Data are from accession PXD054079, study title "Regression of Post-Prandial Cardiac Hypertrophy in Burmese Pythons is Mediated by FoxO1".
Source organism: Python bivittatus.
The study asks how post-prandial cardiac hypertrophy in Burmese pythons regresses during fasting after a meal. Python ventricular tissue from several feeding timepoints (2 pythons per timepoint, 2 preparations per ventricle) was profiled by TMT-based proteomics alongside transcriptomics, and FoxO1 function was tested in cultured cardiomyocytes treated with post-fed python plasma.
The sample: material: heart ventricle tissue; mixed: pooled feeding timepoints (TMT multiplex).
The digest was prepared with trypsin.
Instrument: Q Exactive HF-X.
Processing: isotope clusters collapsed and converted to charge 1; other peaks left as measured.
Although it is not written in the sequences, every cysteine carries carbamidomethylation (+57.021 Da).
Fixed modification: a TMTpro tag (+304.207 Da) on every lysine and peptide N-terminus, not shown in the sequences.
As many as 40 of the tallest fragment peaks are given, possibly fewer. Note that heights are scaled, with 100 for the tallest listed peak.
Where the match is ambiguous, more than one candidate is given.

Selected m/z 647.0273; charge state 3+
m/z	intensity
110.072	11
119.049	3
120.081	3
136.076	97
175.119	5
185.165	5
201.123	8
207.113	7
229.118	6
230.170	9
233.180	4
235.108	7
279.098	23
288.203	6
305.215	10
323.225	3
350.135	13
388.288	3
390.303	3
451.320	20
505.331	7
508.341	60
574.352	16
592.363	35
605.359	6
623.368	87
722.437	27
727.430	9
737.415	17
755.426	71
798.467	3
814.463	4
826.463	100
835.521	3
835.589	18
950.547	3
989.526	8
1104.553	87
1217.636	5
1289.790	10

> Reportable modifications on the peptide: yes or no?
No modifications to list.

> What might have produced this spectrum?
LSSYAYDLVDGK - 0.99

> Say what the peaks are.
mz,ion
451.320,y1+
508.341,y2+
623.368,y3+
722.437,y4+
835.521,y5+
950.547,y6+
505.331,b2+
592.363,b3+
755.426,b4+
826.463,b5+
989.526,b6+
1104.553,b7+
1217.636,b8+
605.359,y3-H2O+
574.352,b3-H2O+
737.415,b4-H2O+
390.303,a1+
727.430,a4+
798.467,a5+
201.123,int DL-CO
207.113,int YA-CO
229.118,int DL
235.108,int YA
279.098,int YD
350.135,int AYD
136.076,immonium Y
305.215,intact tag